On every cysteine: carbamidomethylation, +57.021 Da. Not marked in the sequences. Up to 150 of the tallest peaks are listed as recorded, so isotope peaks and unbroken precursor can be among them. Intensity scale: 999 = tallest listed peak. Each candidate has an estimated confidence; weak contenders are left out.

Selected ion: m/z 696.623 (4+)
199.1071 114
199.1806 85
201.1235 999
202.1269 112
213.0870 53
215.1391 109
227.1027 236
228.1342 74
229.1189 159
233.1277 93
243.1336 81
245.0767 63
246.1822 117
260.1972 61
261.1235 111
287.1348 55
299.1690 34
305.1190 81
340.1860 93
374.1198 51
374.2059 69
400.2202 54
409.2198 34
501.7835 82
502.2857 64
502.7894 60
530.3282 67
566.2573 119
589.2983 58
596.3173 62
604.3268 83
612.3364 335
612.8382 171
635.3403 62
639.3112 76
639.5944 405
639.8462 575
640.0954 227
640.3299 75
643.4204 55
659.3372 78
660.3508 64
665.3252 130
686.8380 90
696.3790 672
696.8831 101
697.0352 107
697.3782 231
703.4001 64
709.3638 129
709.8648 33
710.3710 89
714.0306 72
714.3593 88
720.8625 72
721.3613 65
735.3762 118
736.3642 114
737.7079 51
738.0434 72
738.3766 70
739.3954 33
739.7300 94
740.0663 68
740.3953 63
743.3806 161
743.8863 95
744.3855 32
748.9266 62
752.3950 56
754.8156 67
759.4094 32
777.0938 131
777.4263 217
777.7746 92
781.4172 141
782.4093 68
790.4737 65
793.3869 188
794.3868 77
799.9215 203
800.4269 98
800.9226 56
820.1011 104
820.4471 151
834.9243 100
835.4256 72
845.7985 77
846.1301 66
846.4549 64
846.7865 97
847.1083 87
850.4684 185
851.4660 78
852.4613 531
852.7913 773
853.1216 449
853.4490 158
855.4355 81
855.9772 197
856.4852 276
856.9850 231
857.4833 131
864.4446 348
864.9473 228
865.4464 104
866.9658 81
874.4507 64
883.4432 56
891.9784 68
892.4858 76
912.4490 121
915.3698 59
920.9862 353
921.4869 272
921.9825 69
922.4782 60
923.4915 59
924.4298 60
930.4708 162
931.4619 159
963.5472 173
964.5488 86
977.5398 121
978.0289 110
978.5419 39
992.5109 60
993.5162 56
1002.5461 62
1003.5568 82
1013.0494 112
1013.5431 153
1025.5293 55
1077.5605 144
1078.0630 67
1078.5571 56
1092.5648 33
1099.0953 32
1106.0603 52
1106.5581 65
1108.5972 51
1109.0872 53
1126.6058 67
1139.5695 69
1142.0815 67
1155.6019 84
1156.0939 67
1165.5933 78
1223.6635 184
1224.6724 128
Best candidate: DIPEINANLAPIRNDLPDFINAVVK plus a sodium ion in place of a proton (+21.982 Da), site not determined
Reliability: about even
Other contenders: none close
Observed mass: 2782.463 Da
Peak assignments:
201.1235 a2
202.1269 a2 iso1
229.1189 b2
246.1822 y2
299.1690 int(INA)
340.1860 int(IPE)
501.7835 y9^2
502.2857 y9^2 iso1
502.7894 y9^2 iso2
530.3282 y5
639.3112 int(PEINAN)
639.5944 y23^4
639.8462 y23^4 iso1
640.0954 y23^4 iso2
643.4204 y6
665.3252 b6-17
735.3762 b7-18
736.3642 b7-17
739.3954 y20^3
777.0938 y21^3
777.4263 y21^3 iso1
790.4737 y7
820.1011 y22^3
834.9243 b15^2
835.4256 b15^2 iso1
852.4613 y23^3
852.7913 y23^3 iso1
853.1216 y23^3 iso2
853.4490 y23^3 iso3
866.9658 y15^2
931.4619 b17-17^2
1002.5461 y9
1108.5972 y20^2

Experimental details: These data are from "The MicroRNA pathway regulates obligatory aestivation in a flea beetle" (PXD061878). Taxonomy: Psylliodes chrysocephalus. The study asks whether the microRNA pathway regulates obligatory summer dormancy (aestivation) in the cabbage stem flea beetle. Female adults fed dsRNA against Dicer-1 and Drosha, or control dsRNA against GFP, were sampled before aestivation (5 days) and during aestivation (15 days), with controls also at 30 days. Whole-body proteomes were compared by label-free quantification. Conditions of this sample: material: whole body, adult females (pool of 4). enzyme=trypsin. Instrument = Q Exactive; fragmentation = HCD.